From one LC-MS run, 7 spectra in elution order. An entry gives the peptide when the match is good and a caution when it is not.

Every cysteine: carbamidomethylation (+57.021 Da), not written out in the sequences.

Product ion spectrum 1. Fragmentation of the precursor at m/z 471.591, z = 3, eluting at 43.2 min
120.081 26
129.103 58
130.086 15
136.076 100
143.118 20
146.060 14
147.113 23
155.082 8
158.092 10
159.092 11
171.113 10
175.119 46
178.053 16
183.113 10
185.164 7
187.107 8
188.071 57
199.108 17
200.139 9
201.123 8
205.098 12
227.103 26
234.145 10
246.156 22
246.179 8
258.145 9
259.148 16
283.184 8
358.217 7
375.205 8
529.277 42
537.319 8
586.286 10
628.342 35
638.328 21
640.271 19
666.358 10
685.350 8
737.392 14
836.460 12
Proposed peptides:
1. DKNIDVVVGPEAR as its M+1 isotope, 99%
Explained peaks: y1 175.119; y5 529.277; y6 628.342; b2-NH3 227.103; y2 246.156; b5 586.286; y1-NH3 158.092; b6 685.350; y3 375.205

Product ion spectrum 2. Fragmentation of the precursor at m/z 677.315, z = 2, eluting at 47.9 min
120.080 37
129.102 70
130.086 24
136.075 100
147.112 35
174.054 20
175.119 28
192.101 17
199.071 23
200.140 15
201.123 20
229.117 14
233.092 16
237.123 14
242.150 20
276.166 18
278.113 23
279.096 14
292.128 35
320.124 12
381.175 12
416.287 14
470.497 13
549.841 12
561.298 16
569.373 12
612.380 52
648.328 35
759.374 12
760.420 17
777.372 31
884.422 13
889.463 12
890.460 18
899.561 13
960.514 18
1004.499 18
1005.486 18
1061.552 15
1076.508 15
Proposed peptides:
1. YNAN[Deamidated]LESGVETR, 75%
2. YN[Deamidated]ANLESGVETR, 25%
The peaks do not settle the modification site.
Explained peaks, taking the likeliest candidate: immonium Y 136.075; y6 648.328; y7 777.372; y1 175.119; b2 278.113; y8 890.460; y9 1005.486; y2 276.166; y5 561.298

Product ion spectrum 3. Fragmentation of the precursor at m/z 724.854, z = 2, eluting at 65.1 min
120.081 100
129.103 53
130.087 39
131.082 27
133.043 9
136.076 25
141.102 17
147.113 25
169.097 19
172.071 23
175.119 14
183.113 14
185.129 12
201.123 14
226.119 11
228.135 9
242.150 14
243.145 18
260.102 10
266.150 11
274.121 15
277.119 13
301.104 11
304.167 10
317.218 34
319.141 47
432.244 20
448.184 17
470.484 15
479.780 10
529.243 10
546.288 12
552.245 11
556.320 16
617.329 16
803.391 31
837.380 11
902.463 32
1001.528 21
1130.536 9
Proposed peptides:
1. NGFEVVGEANN[Deamidated]GIK, 98%
Explained peaks: immonium F 120.081; y1-H2O 129.103; b3 319.141; y1-NH3 130.087; y3 317.218; y9 902.463; y8 803.391; y1 147.113; b2 172.071; y10 1001.528; y4 432.244; b4 448.184; y6 617.329; internal-FE 277.119; y5 546.288; b5-H2O 529.243

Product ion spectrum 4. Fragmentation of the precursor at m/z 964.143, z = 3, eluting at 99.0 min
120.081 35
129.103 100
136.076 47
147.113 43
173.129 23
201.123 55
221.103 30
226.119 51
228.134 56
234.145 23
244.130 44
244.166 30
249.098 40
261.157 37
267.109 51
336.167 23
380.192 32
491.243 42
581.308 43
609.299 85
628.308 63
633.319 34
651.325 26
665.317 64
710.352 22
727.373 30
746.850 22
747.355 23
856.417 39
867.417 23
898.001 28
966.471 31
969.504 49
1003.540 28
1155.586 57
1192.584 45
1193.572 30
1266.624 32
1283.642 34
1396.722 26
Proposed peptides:
1. VGSVEHPM[Oxidation]LPEHYIQWIEVHTENK as its M+2 isotope, 99%
Explained peaks: a2 129.103; b6 609.299; b12 2+ 665.317; y5 628.308; y9 1155.586; b3-H2O 226.119; internal-EH 267.109; y8 969.504; immonium Y 136.076; b11 1192.584; b3 244.130; a6 581.308; y1 147.113; y4 491.243; internal-EH-H2O 249.098; y7 856.417; y2 261.157; y10-H2O 2+ 633.319; y10 1283.642; y10-NH3 1266.624; b9 966.471; y6 727.373; y11 1396.722; b13 2+ isotope 747.355; b15 2+ 867.417; b13 2+ 746.850; y6-NH3 710.352

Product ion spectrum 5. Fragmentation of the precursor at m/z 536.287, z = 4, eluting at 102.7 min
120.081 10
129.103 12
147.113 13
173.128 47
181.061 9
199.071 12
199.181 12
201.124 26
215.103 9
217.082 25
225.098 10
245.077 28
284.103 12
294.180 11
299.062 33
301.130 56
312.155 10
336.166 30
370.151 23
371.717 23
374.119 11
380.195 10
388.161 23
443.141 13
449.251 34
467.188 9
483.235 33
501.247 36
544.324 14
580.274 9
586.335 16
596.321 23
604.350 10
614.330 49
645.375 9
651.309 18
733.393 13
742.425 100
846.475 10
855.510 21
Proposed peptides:
1. YHSLIVDEESIIPTHIFK as its M+1 isotope, 99%
Explained peaks: y6 742.425; b2 301.130; b5 614.330; internal-SL-CO 173.128; b4 501.247; internal-IPTH 449.251; b4-H2O 483.235; internal-PTH 336.166; internal-DE 245.077; internal-SL 201.124; internal-ES 217.082; b3 388.161; b3-H2O 370.151; b5-H2O 596.321; y6 2+ 371.717; y7 855.510; a5 586.335; y4 544.324; y1 147.113; y1-H2O 129.103; internal-ES-H2O 199.071; y2 294.180; internal-DEE 374.119; internal-HS 225.098; immonium F 120.081; y5 645.375; internal-VD 215.103

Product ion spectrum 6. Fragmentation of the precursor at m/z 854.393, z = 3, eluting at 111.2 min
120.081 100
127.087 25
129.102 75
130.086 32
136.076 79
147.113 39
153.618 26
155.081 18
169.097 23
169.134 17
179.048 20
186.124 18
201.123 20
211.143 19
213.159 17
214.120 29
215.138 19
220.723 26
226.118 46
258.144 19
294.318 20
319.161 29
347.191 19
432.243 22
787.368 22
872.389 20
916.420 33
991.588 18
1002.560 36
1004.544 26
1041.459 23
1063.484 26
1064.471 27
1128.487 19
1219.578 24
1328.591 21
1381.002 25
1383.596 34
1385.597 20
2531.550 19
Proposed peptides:
1. KCEQAGIEFIGPTSSMMEMLGDK as its M+2 isotope, 90%
Explained peaks: immonium F 120.081; y1-H2O 129.102; y1 147.113; y13 1383.596; b8 916.420; y1-NH3 130.086; y3 319.161; b19 2+ 1064.471; b9 1063.484; y9 1041.459; b7 787.368; y4 432.243; y10 1128.487

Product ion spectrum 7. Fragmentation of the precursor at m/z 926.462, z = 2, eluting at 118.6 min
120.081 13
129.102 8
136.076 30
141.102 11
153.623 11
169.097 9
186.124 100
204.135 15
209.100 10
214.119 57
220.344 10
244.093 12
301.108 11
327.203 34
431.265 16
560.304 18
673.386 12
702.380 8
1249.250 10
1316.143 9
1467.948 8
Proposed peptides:
1. NVIYSDMNEILENIGK, 90%
Explained peaks: a2 186.124; b2 214.119; b3 327.203; immonium Y 136.076; y5 560.304; y4 431.265; y2 204.135; internal-NE 244.093; y6 673.386; y1-H2O 129.102

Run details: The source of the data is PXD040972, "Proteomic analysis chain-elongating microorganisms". A chain-elongating enrichment culture dominated by Clostridium kluyveri was grown in batch bioreactors with ethanol as the only substrate (or with added acetate or butyrate) to test whether the catabolic stoichiometry shifts, for example to direct ethanol-to-hexanoate conversion. Whole-cell shotgun proteomics compared biomass from the inoculum with samples taken at the start of later metabolic phases of the ethanol-only batch, each injected in technical replicate. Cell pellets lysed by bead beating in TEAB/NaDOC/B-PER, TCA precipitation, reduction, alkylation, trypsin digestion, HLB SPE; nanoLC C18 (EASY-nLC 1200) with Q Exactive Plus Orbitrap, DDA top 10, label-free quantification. Experimental condition: organism: Clostridium kluyveri-dominated enrichment culture; material: cell pellet; medium: mineral medium. For digestion, trypsin was used. Frag. method: HCD.